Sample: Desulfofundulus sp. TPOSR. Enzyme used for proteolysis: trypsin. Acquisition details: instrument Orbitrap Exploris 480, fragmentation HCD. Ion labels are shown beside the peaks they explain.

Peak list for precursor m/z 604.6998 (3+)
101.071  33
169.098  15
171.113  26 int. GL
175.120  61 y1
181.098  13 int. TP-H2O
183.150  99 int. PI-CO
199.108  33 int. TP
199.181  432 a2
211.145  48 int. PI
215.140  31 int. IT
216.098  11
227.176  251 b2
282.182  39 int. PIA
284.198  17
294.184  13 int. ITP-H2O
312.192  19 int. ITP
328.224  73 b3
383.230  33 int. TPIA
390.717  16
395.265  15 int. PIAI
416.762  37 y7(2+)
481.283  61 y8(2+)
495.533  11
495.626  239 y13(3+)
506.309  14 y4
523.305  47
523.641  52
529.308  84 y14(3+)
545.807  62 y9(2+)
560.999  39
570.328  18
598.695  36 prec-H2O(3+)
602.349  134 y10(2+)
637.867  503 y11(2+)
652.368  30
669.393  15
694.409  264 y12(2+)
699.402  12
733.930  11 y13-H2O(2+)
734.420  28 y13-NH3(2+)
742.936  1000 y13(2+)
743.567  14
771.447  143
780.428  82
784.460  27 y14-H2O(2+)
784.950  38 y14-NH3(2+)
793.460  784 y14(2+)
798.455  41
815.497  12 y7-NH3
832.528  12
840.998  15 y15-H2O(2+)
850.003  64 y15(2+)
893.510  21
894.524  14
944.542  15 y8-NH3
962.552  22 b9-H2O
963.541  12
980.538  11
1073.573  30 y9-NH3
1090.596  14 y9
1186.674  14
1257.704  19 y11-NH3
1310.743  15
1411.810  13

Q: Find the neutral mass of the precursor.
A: Mass (neutral) 1811.078 Da, computed as (m/z − 1.00728) × 3.

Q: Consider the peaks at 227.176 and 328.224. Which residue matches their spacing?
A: The spacing comes out at 101.048. That corresponds to threonine (T), residue mass 101.048.

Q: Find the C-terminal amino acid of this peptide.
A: Arginine, symbol R.

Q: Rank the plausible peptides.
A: LITPIAIEEGLRFAIR (prob. 99%)